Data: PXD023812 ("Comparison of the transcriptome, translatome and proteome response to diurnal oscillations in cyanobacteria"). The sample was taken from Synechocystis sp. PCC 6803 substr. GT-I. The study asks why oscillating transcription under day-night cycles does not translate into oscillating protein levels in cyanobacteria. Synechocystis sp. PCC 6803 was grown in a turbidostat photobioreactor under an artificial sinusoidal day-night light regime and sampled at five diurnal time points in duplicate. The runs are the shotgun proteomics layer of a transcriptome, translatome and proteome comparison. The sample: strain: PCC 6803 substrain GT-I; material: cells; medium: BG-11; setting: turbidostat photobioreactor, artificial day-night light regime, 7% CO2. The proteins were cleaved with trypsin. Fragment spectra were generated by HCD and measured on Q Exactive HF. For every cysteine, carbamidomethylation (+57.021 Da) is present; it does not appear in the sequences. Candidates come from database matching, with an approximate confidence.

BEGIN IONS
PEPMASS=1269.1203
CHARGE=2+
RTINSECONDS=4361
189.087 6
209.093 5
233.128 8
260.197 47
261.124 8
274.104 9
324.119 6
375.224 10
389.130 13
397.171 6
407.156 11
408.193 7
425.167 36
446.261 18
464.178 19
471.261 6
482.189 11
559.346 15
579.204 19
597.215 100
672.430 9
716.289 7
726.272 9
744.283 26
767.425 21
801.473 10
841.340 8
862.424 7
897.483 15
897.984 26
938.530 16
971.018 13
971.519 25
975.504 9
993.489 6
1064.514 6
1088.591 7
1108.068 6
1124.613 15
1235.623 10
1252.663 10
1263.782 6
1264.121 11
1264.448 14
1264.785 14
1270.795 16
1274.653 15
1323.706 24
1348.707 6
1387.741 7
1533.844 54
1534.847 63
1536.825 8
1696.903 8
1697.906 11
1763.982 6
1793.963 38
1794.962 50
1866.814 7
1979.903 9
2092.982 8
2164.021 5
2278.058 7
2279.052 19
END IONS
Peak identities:
  260.197 y2
  375.224 y3
  446.261 y4
  559.346 y5
  672.430 y6
  801.473 y7
  938.530 y8
  1124.613 y9
  1252.663 y10
  1323.706 y11
  1533.844 y13
  767.425 y13++
  1696.903 y14
  1793.963 y15
  897.483 y15++
  971.018 y16++
  209.093 b2
  324.119 b3
  425.167 b4
  482.189 b5
  597.215 b6
  744.283 b7
  841.340 b8
  2278.058 b20
  407.156 b4-H2O
  464.178 b5-H2O
  579.204 b6-H2O
  726.272 b7-H2O
  397.171 a4
  716.289 a7
  233.128 PY-CO internal
  261.124 PY internal
  274.104 DTG internal
  389.130 DTGD internal
  408.193 FPY internal
  471.261 PYPI internal
  897.984 y15++ M+1
  971.519 y16++ M+1
  1534.847 y13 M+1
  1697.906 y14 M+1
  1794.962 y15 M+1
  2279.052 b20 M+1
Best candidate: (-17.03)-QPDTGDFPYPIAQWHEIIADIK (99%)
PTMs: cyclisation to pyroglutamate on the N-terminus | Elemental formula: C119H169N27O35 | Precursor error: -0.5 ppm | Matched intensity: 82% | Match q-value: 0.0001 | Protein match: Slr0606 protein (slr0606, P74753) | Protein positions: 183-204 | Taxon: Synechocystis sp. | Observed mass: 2536.226 Da